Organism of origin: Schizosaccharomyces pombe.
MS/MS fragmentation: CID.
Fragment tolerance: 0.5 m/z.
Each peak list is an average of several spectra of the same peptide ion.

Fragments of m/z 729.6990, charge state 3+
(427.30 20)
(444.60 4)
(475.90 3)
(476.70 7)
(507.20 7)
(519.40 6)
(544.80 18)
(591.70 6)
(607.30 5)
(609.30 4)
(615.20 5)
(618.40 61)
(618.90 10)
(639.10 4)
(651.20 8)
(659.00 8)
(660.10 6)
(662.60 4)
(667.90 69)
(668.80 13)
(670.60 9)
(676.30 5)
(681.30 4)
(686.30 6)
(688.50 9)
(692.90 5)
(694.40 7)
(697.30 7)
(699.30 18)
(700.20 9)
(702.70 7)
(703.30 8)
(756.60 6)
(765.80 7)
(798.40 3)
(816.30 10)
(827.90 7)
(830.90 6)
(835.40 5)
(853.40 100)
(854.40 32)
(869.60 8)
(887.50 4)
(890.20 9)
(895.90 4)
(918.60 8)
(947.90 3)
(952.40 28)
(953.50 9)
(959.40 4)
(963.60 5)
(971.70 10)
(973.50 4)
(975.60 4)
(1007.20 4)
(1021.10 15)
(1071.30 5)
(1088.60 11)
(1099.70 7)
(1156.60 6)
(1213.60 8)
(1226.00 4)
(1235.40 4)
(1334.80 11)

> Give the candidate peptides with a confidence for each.
QM[+15.9949]GATLVVASGGFVPM[+15.9949]AEYVK [secure, 99%]

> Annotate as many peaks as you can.
y7 853.40, b14++ 667.90, b13++ or b6 618.40, y7 iso1 854.40, y8 952.40, y7++ 427.30, b12++ 544.80, b7-H2O 699.30, b20++ or y20-H2O++ 1021.10, b14 1334.80, b12 1088.60, b19++ 971.70, b8 816.30, b7-H2O iso1 700.20, b18++ 890.20, y8 iso1 953.50, b9-H2O 869.60, y11 1213.60, b14-H2O++ 659.00, y9 1099.70, y10 1156.60, y13++ 686.30, y7-H2O 835.40, y11++ 607.30, b9 887.50, y5 609.30, b8-H2O 798.40

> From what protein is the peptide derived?
Probable phosphoserine phosphatase (SPBC3H7.07c, O74382), residues 161 to 181.

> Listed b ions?
b8, b9, b12, b14, b18 and b19.

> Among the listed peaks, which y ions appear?
y5, y7, y8, y9, y10, y11 and y13.

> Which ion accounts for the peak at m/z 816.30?
m/z: 816.30 | Ion: b8 | Description: the first 8 residues (QMGATLVV), charge 1+